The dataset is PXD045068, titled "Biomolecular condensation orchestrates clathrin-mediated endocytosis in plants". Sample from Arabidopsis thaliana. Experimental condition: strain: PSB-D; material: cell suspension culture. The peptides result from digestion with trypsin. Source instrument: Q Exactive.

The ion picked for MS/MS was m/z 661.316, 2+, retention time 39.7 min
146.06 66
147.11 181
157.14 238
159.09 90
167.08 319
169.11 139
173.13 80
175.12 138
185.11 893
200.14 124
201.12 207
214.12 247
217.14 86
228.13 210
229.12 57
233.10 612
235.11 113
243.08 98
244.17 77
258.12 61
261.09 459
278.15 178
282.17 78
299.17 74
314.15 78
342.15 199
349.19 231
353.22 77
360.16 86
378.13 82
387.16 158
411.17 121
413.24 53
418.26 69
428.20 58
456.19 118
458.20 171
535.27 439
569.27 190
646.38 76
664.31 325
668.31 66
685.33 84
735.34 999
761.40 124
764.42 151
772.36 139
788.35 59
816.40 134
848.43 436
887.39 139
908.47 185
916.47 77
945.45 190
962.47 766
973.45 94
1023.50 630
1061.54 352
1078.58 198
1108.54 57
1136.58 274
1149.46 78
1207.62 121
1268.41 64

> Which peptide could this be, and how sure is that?
EMVNLAEWAMK, 0.99

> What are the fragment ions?
- 147.11: y1 +K
- 278.15: y2 +M
- 349.19: y3 +A
- 535.27: y4 +W
- 664.31: y5 +E
- 735.34: y6 +A
- 848.43: y7 +L
- 962.47: y8 +N
- 1061.54: y9 +V
- 261.09: b2 +EM
- 360.16: b3 +V
- 973.45: b8
- 945.45: y8-NH3
- 243.08: b2-H2O
- 342.15: b3-H2O
- 456.19: b4-H2O
- 569.27: b5-H2O
- 233.10: a2
- 200.14: internal NL-CO
- 214.12: internal VN
- 228.13: internal NL
- 258.12: internal WA
- 299.17: internal NLA
- 387.16: internal AEW
- 458.20: internal AEWA
- 159.09: Imm-W